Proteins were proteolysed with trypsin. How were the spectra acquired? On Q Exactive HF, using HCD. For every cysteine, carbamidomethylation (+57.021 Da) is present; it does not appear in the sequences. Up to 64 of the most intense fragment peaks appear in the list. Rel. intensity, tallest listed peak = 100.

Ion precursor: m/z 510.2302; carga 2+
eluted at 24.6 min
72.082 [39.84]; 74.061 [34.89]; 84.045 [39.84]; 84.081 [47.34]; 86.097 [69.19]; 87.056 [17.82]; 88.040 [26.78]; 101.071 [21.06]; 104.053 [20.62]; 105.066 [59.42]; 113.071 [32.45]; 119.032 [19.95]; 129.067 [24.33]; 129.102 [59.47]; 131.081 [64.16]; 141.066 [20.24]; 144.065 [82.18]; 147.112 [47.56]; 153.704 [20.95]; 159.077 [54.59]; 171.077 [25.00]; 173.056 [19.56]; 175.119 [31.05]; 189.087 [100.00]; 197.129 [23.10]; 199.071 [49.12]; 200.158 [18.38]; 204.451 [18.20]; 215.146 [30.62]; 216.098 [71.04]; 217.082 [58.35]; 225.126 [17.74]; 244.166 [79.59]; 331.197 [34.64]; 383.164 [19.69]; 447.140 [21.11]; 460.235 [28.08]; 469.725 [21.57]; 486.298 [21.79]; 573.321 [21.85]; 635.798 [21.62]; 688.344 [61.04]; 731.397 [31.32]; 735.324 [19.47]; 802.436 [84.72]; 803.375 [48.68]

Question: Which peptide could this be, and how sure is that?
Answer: DTDDIESPK
Reliability: confident, 99%

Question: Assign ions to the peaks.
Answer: 147.112: y1, 244.166: y2, 331.197: y3, 460.235: y4, 573.321: y5, 688.344: y6, 803.375: y7, 217.082: b2, 447.140: b4, 129.102: y1-H2O, 199.071: b2-H2O, 88.040: a1, 189.087: a2, 74.061: immonium T, 84.045: immonium E-H2O, 84.081: immonium K-NH3, 86.097: immonium L/I

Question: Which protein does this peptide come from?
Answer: LIM and calponin homology domains-containing protein 1 (LIMCH1, Q9UPQ0), residues 163 to 171.